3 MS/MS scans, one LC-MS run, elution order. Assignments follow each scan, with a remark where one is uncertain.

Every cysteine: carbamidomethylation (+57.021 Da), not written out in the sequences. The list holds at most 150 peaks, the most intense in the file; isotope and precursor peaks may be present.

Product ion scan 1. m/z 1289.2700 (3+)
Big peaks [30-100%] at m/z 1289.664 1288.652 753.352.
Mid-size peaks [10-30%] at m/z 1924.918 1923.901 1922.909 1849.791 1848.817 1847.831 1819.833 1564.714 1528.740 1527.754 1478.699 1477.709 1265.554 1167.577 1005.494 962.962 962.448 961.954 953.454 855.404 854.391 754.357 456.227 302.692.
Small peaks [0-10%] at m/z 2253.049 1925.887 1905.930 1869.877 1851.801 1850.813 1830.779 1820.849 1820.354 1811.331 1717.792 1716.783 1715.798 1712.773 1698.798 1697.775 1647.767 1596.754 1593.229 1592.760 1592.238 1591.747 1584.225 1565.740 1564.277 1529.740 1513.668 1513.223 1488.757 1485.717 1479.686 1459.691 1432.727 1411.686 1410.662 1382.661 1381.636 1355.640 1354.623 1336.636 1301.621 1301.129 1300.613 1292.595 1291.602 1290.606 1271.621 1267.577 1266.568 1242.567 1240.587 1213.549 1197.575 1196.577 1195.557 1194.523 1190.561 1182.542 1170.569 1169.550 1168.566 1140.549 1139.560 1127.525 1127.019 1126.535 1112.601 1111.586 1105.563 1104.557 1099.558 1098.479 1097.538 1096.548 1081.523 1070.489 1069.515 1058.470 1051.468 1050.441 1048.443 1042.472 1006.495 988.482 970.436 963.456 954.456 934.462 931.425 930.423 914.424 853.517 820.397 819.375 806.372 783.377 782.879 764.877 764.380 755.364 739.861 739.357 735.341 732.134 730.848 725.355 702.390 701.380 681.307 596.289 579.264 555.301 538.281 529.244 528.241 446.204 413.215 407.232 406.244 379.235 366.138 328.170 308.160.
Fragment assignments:
413.215  y3 +HEK
528.241  y4 +D
753.352  y6 +PQ
854.391  y7 +T
953.454  y8 +V
1081.523  y9 +Q
1195.557  y10 +N
1477.709  y13 +PGQ
739.357  y13^2+
1564.714  y14 +S
782.879  y14^2+
1922.909  y18
961.954  y18^2+
1069.515  y20^2+ +SQ
1126.535  y22^2+ +GG
1190.561  y23^2+ +Q
1354.623  y27^2+
1591.747  y32^2+
555.301  b5
1485.717  b15
735.341  y6-H2O
1459.691  y13-H2O
730.848  y13-NH3^2+
1712.773  y34-NH3^2+
308.160  b3-NH3
406.244  b4-H2O
407.232  b4-NH3
1196.577  b12-H2O
1596.754  b16-NH3
1925.887  b20-NH3
328.170  internal PVM
446.204  internal PGGFS
456.227  internal PVMQ
529.244  y4 iso1
739.861  y13^2+ iso1
754.357  y6 iso1
755.364  y6 iso2
783.377  y14^2+ iso1
954.456  y8 iso1
962.448  y18^2+ iso1
1197.575  b12-H2O iso1
1592.238  y32^2+ iso1
1923.901  y18 iso1
1924.918  y18 iso2
Peptide call: QVPVMQGTGMQGASIQGGSQPGGFSPGQNQVTPQDHEK via the M+1 peak
Estimated confidence: doubtful
Other contenders: Q(+0.98)VPVMQGTGMQGASIQGGSQPGGFSPGQNQVTPQDHEK - doubtful; QVPVMQGTGMQGASIQGGSQ(+0.98)PGGFSPGQNQVTPQDHEK - doubtful; QVPVMQ(+0.98)GTGMQGASIQGGSQPGGFSPGQNQVTPQDHEK - doubtful

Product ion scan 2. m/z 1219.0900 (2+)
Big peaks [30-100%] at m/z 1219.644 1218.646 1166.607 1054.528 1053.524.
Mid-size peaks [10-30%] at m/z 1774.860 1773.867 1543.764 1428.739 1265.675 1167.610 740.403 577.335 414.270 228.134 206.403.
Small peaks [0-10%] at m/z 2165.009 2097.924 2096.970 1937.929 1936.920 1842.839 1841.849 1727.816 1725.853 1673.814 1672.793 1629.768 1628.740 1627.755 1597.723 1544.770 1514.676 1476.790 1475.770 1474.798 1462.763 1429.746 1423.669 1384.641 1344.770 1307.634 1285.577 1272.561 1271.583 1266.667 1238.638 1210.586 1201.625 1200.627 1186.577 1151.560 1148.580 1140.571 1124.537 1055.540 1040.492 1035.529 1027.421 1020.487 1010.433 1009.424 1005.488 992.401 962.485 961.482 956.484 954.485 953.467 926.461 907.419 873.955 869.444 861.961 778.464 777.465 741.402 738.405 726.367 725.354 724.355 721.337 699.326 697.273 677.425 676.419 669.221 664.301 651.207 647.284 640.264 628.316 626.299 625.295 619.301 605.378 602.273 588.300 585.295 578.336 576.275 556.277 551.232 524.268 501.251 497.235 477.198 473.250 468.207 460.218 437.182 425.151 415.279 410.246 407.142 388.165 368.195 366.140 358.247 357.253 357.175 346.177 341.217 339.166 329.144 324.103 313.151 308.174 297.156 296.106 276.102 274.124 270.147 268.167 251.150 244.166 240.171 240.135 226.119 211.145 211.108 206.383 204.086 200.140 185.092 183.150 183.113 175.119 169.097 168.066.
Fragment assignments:
357.253  y3 +PLK
414.270  y4 +G
577.335  y5 +Y
740.403  y6 +Y
869.444  y7 +E
956.484  y8 +S
1053.524  y9 +P
1166.607  y10 +L
1265.675  y11 +V
1428.739  y12 +Y
1543.764  y13 +D
1672.793  y14 +E
1773.867  y15 +T
1936.920  y16 +Y
2096.970  y17 +C
228.134  b2 +LN
341.217  b3 +I
501.251  b4 +C
664.301  b5 +Y
1009.424  b8 +TED
1271.583  b10 +YV
1384.641  b11 +L
1035.529  y9-H2O
1148.580  y10-H2O
211.108  b2-NH3
647.284  b5-NH3
992.401  b8-NH3
200.140  a2
1210.586  precursor-NH3^2+
183.150  internal LP-CO
185.092  internal PS
211.145  internal LP
268.167  internal GPL
274.124  internal IC
296.106  internal CY-CO
324.103  internal CY
388.165  internal NIC
425.151  internal CYT
437.182  internal ICY
477.198  internal PSEY
551.232  internal NICY
640.264  internal PSEYY
578.336  y5 iso1
741.402  y6 iso1
1010.433  b8 iso1
1054.528  y9 iso1
1055.540  y9 iso2
1167.610  y10 iso1
1429.746  y12 iso1
1544.770  y13 iso1
1774.860  y15 iso1
1937.929  y16 iso1
Peptide call: LNICYTEDYVLPSEYYGPLK
Estimated confidence: confident
Mods: only the fixed ones; Precursor mass error: +3.9 ppm

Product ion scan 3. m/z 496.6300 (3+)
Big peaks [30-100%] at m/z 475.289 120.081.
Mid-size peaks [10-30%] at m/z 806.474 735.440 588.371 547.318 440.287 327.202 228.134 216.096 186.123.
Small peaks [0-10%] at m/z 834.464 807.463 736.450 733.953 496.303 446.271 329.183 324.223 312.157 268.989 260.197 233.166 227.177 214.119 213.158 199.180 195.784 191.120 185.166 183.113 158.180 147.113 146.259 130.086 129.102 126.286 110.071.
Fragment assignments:
147.113  y1 +K
260.197  y2 +L
475.289  y4 +SQ
588.371  y5 +I
735.440  y6 +F
806.474  y7 +A
228.134  b2 +IN
327.202  b3 +V
440.287  b4 +L
129.102  y1-H2O
130.086  y1-NH3
185.166  internal VL-CO
186.123  internal NV-CO
199.180  internal LL-CO
213.158  internal VL
214.119  internal NV
216.096  internal SQ
227.177  internal LL
329.183  internal ISQ
120.081  immonium F
Peptide call: INVLLQ(+0.98)AFISQLK
Estimated confidence: leaning
Other contenders: INVLLQAFISQLK via the M+1 peak - doubtful

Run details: Organism(s): Homo sapiens. Conditions of this sample: strain: OVISE; material: cultured cells; genotype: ARID1A mutant with tet-inducible wild-type ARID1A; treatment: vehicle (DMSO); time: 96 h; medium: RPMI 1640 with 10% fetal calf serum. Proteolysis was carried out with trypsin. Fragmentation by HCD.